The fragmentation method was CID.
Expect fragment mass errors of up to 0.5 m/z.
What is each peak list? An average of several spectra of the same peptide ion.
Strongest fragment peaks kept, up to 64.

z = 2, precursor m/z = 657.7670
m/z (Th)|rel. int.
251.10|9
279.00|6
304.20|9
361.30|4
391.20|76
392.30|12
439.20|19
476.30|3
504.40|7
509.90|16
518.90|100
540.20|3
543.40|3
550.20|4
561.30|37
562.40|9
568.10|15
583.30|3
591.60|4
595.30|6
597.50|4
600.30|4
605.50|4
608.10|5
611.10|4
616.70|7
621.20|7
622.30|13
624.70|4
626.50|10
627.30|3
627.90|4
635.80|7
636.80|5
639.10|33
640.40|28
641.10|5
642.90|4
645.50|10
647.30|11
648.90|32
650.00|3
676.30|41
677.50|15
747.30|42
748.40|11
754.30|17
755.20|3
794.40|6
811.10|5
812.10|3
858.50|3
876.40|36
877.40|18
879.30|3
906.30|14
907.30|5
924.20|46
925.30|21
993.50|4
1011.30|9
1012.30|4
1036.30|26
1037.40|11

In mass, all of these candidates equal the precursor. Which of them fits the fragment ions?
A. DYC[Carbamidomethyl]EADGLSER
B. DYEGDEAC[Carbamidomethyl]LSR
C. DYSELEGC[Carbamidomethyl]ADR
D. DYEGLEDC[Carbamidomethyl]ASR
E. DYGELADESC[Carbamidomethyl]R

The answer is A. b and y ions matched to peaks: 18 for A, 5 for B, 7 for C, 7 for D and 5 for E.

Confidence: 0.99
Annotation: y2+ = 304.20, y3+ = 391.20, y4+ = 504.40, y5+ = 561.30, y6+ = 676.30, y7+ = 747.30, y8+ = 876.40, y9+ = 1036.30, y9++ = 518.90, y10++ = 600.30, b2+ = 279.00, b3+ = 439.20, b4+ = 568.10, b5+ = 639.10, b6+ = 754.30, b7+ = 811.10, b8+ = 924.20, b9+ = 1011.30, y9-H2O++ = 509.90, b4-H2O+ = 550.20, b5-H2O+ = 621.20, b8-H2O+ = 906.30, a2+ = 251.10, a4+ = 540.20, prec-H2O++ = 648.90, y3+ isotope = 392.30, y5+ isotope = 562.40, y7+ isotope = 748.40, b6+ isotope = 755.20, b7+ isotope = 812.10, y8+ isotope = 877.40, b8-H2O+ isotope = 907.30, b8+ isotope = 925.30, b9+ isotope = 1012.30, y9+ isotope = 1037.40